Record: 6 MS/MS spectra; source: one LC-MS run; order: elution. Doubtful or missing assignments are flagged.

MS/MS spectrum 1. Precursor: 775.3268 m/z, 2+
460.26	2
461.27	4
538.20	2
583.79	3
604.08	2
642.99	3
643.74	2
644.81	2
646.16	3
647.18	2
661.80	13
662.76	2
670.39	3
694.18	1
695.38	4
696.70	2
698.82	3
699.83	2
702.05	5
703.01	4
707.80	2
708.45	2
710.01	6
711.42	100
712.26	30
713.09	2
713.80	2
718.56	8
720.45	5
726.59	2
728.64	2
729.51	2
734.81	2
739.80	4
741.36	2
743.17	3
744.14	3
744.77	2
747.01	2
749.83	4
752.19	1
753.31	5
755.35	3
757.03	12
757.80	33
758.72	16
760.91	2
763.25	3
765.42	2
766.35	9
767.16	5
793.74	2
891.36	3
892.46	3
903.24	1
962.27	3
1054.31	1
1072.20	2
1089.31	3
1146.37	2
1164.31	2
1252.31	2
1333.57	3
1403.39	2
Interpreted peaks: 461.27 (y4), 891.36 (y8), 711.42 (y13^2+), 1089.31 (b11), 766.35 (parent-H2O^2+)
Suggested sequence: GAPC[Carbamidomethyl]SDADESVN[Deamidated]QAK
Estimated probability: 65%
Competing matches: GAPC[Carbamidomethyl]SDADESVNQ[Deamidated]AK (confidence 30%)
The site of the modification is ambiguous.
Observed mass: 1548.639 Da

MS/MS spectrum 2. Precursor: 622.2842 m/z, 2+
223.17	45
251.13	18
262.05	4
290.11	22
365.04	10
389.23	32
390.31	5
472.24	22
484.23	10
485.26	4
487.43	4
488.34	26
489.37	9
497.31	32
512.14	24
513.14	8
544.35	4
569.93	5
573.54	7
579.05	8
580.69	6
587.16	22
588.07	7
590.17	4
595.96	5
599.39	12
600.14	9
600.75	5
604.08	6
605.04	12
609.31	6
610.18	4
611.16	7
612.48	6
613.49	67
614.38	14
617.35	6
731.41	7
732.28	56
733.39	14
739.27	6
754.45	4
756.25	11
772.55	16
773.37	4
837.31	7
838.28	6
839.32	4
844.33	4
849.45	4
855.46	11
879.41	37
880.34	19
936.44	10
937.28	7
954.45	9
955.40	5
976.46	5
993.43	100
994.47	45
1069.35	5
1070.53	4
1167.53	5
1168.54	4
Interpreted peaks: 290.11 (y2), 389.23 (y3), 488.34 (y4), 617.35 (y5), 732.28 (y6), 879.41 (y7), 993.43 (y8), 497.31 (y8^2+), 251.13 (b2), 365.04 (b3), 512.14 (b4), 756.25 (b6), 855.46 (b7), 954.45 (b8), 1069.35 (b9), 976.46 (y8-NH3), 609.31 (b5-H2O), 739.27 (b6-NH3), 837.31 (b7-H2O), 936.44 (b8-H2O), 223.17 (a2), 484.23 (a4), 613.49 (parent-H2O^2+), 390.31 (y3 M+1), 489.37 (y4 M+1), 513.14 (b4 M+1), 733.39 (y6 M+1), 880.34 (y7 M+1), 955.40 (b8 M+1), 994.47 (y8 M+1), 1070.53 (b9 M+1)
Suggested sequence: SYNFDEVVN[Deamidated]R
Estimated probability: 99%
PTMs: deamidation on N9; Theoretical neutral mass: 1242.5517 Da; Precursor error: +1.7 ppm; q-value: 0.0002; Observed mass: 1242.554 Da

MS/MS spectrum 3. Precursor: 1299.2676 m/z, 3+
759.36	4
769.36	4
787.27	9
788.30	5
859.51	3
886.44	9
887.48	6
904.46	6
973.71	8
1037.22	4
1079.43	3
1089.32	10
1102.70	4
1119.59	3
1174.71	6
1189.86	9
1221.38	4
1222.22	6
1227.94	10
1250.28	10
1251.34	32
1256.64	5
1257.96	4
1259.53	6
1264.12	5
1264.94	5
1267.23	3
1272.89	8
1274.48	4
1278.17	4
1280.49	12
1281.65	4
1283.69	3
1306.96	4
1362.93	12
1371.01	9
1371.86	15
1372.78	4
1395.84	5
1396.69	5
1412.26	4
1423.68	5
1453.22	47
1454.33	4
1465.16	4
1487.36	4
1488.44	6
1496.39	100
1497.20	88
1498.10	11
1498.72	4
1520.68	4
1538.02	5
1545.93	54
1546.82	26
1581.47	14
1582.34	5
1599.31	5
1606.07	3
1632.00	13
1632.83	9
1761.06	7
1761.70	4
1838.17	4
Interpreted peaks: 1089.32 (y19^2+), 1250.28 (y22^2+), 1371.01 (y24^2+), 1496.39 (y26^2+), 1545.93 (y27^2+), 1581.47 (y28^2+), 1632.00 (y29^2+), 1761.06 (y31^2+), 1227.94 (y32^3+), 904.46 (b8), 1395.84 (b12), 886.44 (b8-H2O), 787.27 (b7-H2O or y13^2+), 887.48 (b8-H2O M+1), 1396.69 (b12 M+1)
Suggested sequence: TIC[Carbamidomethyl]EETAVSYQIPLLMVADTSHDLEGDDDC[Carbamidomethyl]EVIR with an M+1 precursor
Estimated probability: 85%
PTMs: carbamidomethylation on C3 and carbamidomethylation on C30; Theoretical neutral mass: 3893.7645 Da; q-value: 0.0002; Observed mass: 3894.781 Da (M+1 peak)

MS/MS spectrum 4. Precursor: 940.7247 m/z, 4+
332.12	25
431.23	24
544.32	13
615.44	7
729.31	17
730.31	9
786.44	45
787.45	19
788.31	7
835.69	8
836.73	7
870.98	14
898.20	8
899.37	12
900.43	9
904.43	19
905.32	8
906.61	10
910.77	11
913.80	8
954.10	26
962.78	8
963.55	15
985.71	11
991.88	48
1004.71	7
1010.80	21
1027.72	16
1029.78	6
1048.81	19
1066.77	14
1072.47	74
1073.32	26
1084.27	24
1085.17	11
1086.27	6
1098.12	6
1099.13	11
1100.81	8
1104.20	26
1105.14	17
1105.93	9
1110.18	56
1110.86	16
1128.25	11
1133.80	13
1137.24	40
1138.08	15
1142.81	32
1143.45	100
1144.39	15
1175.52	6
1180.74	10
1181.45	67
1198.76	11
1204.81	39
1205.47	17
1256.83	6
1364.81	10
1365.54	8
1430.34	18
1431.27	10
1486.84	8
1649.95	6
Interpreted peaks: 332.12 (y3), 431.23 (y4), 544.32 (y5), 615.44 (y6), 729.31 (y7), 786.44 (y8), 899.37 (y9), 835.69 (b16^2+), 870.98 (b17^2+), 906.61 (b18^2+), 962.78 (b19^2+), 1027.72 (b20^2+), 1084.27 (b21^2+), 1256.83 (b24^2+), 1364.81 (b26^2+), 1430.34 (b27^2+), 1486.84 (b28^2+), 991.88 (b28^3+), 1010.80 (b29^3+), 1048.81 (b30^3+), 1072.47 (b31^3+), 1110.18 (b32^3+), 1142.81 (b33^3+), 1204.81 (b35^3+), 954.10 (b19-H2O^2+ or b27^3+), 730.31 (y7 M+1), 787.45 (y8 M+1), 900.43 (y9 M+1)
Suggested sequence: KAADTPDGLEDLKDSLAALEISEESEMIGNALVNAK with an M+2 precursor
Estimated probability: 98%
PTMs: none; Theoretical neutral mass: 3756.8615 Da; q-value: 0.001; Observed mass: 3758.870 Da (M+2 peak)

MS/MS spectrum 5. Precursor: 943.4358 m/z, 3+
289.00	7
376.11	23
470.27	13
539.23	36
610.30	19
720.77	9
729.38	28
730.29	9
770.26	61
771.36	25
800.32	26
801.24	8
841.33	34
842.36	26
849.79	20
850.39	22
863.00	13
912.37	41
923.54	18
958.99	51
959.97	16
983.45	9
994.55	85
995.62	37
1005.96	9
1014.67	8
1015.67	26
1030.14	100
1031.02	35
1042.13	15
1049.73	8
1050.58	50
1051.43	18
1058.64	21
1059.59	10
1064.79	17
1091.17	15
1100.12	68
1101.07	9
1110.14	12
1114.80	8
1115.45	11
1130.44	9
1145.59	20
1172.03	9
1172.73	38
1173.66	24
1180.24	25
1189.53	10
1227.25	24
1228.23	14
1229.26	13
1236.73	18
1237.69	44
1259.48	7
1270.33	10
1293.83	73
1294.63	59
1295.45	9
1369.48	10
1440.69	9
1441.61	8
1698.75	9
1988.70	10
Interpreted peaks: 289.00 (y2), 376.11 (y3), 539.23 (y4), 610.30 (y5), 770.26 (y6), 841.33 (y7), 912.37 (y8), 983.45 (y9), 1130.44 (y10), 1259.48 (y11), 1050.58 (y19^2+), 1100.12 (y20^2+), 1180.24 (y21^2+), 1236.73 (y22^2+), 470.27 (b5), 729.38 (b7), 800.32 (b8), 1440.69 (b14), 720.77 (b14^2+), 1698.75 (b16), 850.39 (b16^2+), 923.54 (b17^2+), 958.99 (b18^2+), 994.55 (b19^2+), 1030.14 (b20^2+), 1110.14 (b21^2+), 1145.59 (b22^2+), 1227.25 (b23^2+), 1005.96 (y18-H2O^2+), 1091.17 (y20-H2O^2+), 771.36 (y6 M+1), 801.24 (b8 M+1), 1441.61 (b14 M+1)
Suggested sequence: N[Deamidated]GAIIC[Carbamidomethyl]VAPTEEIAEEFAAAC[Carbamidomethyl]AYSNR
Estimated probability: 90%
PTMs: deamidation on N1, carbamidomethylation on C6 and carbamidomethylation on C21; Theoretical neutral mass: 2827.2793 Da; Precursor error: +2.2 ppm; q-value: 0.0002; Observed mass: 2827.286 Da

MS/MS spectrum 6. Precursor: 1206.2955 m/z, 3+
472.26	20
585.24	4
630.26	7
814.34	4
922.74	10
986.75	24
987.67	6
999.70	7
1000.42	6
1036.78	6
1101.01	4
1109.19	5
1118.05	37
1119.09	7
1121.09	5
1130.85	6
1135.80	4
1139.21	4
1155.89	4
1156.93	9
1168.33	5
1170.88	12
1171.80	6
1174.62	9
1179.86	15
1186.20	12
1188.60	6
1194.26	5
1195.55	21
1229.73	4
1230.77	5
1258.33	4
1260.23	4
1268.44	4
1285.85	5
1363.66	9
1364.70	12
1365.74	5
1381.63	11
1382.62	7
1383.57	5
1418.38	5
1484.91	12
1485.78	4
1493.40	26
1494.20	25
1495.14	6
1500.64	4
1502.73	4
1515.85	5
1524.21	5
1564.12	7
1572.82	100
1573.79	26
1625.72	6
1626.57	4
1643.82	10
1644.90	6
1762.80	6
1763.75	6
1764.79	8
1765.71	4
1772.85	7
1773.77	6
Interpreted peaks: 472.26 (y4), 585.24 (y5), 814.34 (y7), 1000.42 (y9), 922.74 (y17^2+), 986.75 (y18^2+), 1036.78 (y19^2+), 1118.05 (y20^2+), 1174.62 (y21^2+), 630.26 (b6), 1268.44 (b12), 1381.63 (b13), 1643.82 (b15), 1772.85 (b16), 1194.26 (b21^2+), 1572.82 (b29^2+), 1484.91 (y27-H2O^2+), 1363.66 (b13-H2O), 1364.70 (b13-NH3), 1121.09 (b20-H2O^2+), 1365.74 (b13-NH3 M+1), 1382.62 (b13 M+1), 1644.90 (b15 M+1), 1773.77 (b16 M+1)
Suggested sequence: GNLMTIPIEDAIIYVEPIYIQASAGEN[Deamidated]NLPEVK with an M+1 precursor
Estimated probability: 50%
Competing matches: GNLMTIPIEDAIIYVEPIYIQASAGENN[Deamidated]LPEVK with an M+1 precursor (confidence 35%)
Observed mass: 3615.865 Da (M+1 peak)

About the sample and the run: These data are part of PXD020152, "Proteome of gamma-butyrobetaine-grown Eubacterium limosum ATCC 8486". Material from Eubacterium limosum was analysed. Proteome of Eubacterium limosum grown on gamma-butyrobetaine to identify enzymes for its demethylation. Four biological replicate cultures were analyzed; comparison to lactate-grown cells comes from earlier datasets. Sample details: strain: ATCC 8486; genome: CP019962.1; material: cells; treatment: gamma-butyrobetaine as growth substrate; dose: 50 mM; medium: defined anaerobic low salt medium. enzyme=trypsin. Recorded on Orbitrap Fusion. MS2 resolution: low (0.5 m/z tolerance).